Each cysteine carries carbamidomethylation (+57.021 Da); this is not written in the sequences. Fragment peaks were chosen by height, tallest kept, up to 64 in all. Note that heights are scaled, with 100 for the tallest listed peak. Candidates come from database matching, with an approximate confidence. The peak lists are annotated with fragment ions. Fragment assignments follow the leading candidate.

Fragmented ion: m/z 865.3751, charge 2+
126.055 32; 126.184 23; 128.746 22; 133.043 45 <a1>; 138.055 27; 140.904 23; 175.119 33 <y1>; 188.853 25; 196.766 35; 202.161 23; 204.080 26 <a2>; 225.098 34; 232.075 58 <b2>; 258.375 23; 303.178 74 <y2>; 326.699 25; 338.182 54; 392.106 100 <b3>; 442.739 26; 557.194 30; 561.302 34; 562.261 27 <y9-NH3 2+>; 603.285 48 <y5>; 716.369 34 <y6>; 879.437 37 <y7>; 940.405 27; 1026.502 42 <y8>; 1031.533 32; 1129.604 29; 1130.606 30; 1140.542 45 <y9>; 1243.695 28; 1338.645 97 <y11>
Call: CACPTNFYLANDQR
Confidence: 0.99
Other contenders: none
Modified residues: only the fixed ones | Elemental formula: C72H108N22O24S2 | Share of listed intensity explained: 53% | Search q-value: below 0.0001 | Taxon: Dicentrarchus labrax

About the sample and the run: Source species: Dicentrarchus labrax. The sample: material: liver; time: 85 days of feeding. The proteins had been digested by trypsin. Data acquired on Q Exactive.